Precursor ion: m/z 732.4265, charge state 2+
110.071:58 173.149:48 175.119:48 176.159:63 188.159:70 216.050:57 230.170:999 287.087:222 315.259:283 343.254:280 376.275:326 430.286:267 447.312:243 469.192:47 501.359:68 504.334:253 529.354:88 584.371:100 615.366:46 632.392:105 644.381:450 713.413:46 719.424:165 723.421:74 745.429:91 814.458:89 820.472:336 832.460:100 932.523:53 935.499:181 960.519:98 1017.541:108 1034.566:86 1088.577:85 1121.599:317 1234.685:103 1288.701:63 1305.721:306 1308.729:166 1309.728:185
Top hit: [TMT6plex]-ISVDTSQGAK[TMT6plex], probability 0.99
Modified residues: a TMT 6/10/11-plex tag on the N-terminus and a TMT 6/10/11-plex tag on K10; Calculated monoisotopic mass: 1462.8397 Da; Share of listed intensity explained: 77%; Bond coverage: 9 of 9; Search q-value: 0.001; Species: Drosophila melanogaster; Neutral mass: 1462.838 Da
Fragment ions: 376.28 [y(1)], 447.31 [y(2)], 504.33 [y(3)], 632.39 [y(4)], 719.42 [y(5)], 820.47 [y(6)], 935.50 [y(7)], 1034.57 [y(8)], 1121.60 [y(9)], 343.25 [b(1)], 430.29 [b(2)], 529.35 [b(3)], 644.38 [b(4)], 745.43 [b(5)], 832.46 [b(6)], 960.52 [b(7)], 1017.54 [b(8)], 1088.58 [b(9)], 615.37 [y(4)-17], 814.46 [b(6)-18], 315.26 [a(1)], 501.36 [a(3)], 932.52 [a(7)], 723.42 [p-18(2+)], 230.17 [tag ion]

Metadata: Sample source (organism): Drosophila melanogaster. Sample conditions: material: embryos; time: 18-24 h after egg laying; extract: anti-HA immunoprecipitation; mixed conditions: BRWD3-HA IP and Oregon-R control IP, 3 replicates each. For digestion, trypsin was used. Acquisition details: instrument Orbitrap Fusion, fragmentation HCD.